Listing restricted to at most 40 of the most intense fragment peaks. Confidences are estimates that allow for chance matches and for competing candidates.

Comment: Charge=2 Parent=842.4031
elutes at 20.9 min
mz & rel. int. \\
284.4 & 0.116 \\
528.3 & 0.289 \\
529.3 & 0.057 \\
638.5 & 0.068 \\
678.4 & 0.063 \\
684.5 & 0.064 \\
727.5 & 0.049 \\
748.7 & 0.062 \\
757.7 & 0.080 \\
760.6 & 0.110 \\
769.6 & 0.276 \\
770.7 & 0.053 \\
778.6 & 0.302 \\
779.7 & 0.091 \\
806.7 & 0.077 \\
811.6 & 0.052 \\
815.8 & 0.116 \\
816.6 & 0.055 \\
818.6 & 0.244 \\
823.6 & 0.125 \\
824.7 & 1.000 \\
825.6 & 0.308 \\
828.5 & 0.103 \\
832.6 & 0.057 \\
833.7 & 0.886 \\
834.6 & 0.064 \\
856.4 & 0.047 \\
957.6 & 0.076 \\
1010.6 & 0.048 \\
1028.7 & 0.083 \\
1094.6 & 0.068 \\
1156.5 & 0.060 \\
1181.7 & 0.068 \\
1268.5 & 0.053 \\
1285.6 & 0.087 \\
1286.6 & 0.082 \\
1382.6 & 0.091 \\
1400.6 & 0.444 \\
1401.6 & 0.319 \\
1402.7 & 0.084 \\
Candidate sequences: {"LGSASSSHTSIQEN[+0.9840]HK": 0.98}
Mods: deamidation on N14; Chemical formula: C68H110N22O28; Calculated mass: 1682.7860 Da; Error: +3.4 ppm; Matched intensity: 57%; Cleavages seen: 10 of 15; Protein: Calcium/calmodulin-dependent protein kinase type IV (Camk4, P08414); Position in protein: 335-350; Order not shown by the fragments: L1-G2, S3-A4, S10-I11, H15-K16
What each peak is: y(2) (284.4), y(4) (528.3), y(7) (856.4), y(8) (957.6), y(9) (1094.6), y(10) (1181.7), y(12)++ (678.4), y(14)++ (757.7), b(8) (727.5), b(9) (828.5), b(11) (1028.7), b(12) (1156.5), b(13) (1285.6), b(14) (1400.6), y(5)-H2O (638.5), y(14)-H2O++ (748.7), b(11)-H2O (1010.6), b(14)-H2O (1382.6), b(15)-H2O++ (760.6), y(6) or b(15)++ (769.6), p-H2O++ (833.7), y(4) 13C (529.3), b(13) 13C (1286.6), b(14) 13C (1401.6)

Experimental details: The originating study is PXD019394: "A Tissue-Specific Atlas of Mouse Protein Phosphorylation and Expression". Sample from Mus musculus. Sample conditions: run type: fraction series; material: brain; extract: whole proteome, in-gel tryptic digest; fraction: 7. The protease here was trypsin. MS2 spectra: CID, acquired on LTQ Orbitrap. Low-resolution MS/MS; allow 0.5 m/z on fragment masses.